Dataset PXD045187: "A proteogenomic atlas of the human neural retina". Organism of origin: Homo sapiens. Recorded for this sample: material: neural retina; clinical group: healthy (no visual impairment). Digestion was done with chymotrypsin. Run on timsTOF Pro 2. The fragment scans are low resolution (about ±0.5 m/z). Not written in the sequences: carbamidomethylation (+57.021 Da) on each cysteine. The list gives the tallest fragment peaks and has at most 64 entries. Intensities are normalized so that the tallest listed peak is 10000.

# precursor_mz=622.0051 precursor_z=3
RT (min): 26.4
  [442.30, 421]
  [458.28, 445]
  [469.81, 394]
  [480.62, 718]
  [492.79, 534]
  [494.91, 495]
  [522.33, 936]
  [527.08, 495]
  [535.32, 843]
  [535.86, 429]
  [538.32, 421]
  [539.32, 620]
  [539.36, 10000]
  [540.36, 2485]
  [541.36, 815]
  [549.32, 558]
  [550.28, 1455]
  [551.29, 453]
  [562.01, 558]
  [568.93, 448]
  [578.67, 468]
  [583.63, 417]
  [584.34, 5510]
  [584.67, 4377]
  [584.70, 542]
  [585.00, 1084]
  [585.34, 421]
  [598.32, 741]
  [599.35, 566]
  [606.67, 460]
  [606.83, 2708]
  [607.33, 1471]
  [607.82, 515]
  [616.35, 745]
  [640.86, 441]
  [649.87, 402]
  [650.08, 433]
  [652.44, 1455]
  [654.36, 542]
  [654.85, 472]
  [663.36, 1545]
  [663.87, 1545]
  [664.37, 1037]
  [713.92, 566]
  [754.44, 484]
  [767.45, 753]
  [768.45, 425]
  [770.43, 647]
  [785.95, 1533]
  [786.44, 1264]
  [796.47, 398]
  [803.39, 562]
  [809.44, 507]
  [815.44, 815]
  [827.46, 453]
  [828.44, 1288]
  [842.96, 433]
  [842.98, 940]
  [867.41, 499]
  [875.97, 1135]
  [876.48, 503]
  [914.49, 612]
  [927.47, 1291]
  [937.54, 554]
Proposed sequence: IPNNVKTAVCDIPPRGL 50%; LPNNVKTAVCDIPPRGL 50%
Observed mass: 1862.993 Da
Peak annotations for the first candidate: 442.30 y4, 522.33 y5-NH3, 538.32 b5, 539.36 y5, 540.36 y5 13C, 584.34 y16+++, 606.83 b11++, 652.44 y6, 663.36 b12++, 770.43 y14++, 827.46 y15++, 875.97 y16++, 927.47 y8, 937.54 b9